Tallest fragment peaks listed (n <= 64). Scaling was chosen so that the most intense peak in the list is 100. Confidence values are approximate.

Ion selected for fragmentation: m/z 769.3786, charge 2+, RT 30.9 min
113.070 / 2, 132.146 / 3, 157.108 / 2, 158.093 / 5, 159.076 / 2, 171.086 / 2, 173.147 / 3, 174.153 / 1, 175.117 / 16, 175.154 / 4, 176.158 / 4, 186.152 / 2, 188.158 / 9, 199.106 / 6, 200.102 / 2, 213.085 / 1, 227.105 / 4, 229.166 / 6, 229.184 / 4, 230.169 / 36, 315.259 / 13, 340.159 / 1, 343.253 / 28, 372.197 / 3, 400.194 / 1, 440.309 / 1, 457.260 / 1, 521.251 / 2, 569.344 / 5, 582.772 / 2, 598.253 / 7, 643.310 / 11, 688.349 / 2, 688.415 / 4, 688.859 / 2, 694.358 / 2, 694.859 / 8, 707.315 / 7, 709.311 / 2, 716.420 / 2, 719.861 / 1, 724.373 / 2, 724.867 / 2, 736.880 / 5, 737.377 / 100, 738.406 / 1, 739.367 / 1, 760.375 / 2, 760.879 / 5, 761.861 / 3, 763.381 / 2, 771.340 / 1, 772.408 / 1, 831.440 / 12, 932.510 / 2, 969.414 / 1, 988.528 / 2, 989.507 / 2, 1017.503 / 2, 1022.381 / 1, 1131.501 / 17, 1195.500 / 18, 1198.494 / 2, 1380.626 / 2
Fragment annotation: 175.117 [y1+], 521.251 [y4+], 707.315 [y6+], 969.414 [y8+], 1195.500 [y10+], 598.253 [y10++], 343.253 [b1+], 440.309 [b2+], 569.344 [b3+], 716.420 [b4+], 831.440 [b5+], 1017.503 [b7+], 157.108 [y1-H2O+], 158.093 [y1-NH3+], 643.310 [y6-CH4SO+], 1131.501 [y10-CH4SO+], 315.259 [a1+], 989.507 [a7+], 737.377 [parent-CH4SO++], 760.375 [parent-H2O++], 760.879 [parent-NH3++], 230.169 [cleaved tag]
Best candidate: [+229.1629]-IPEFDGEM[+15.9949]AQR (0.99)
Monoisotopic mass: 1536.7445 Da | Precursor error: -1.2 ppm | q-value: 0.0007 | Observed mass: 1536.743 Da | Residues whose order the peaks leave open: G6-E7, M8-Q10

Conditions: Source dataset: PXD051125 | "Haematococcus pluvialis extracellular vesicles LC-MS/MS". Experimental condition: organism: Haematococcus pluvialis; material: extracellular vesicles from culture medium; treatment: high light (350 µmol/m2/s) and sodium acetate (45 mM) stress; extract: exosome protein extraction kit, tryptic peptides; method: TMT labelling, HPLC fractionation, LC-MS/MS. Protease: trypsin.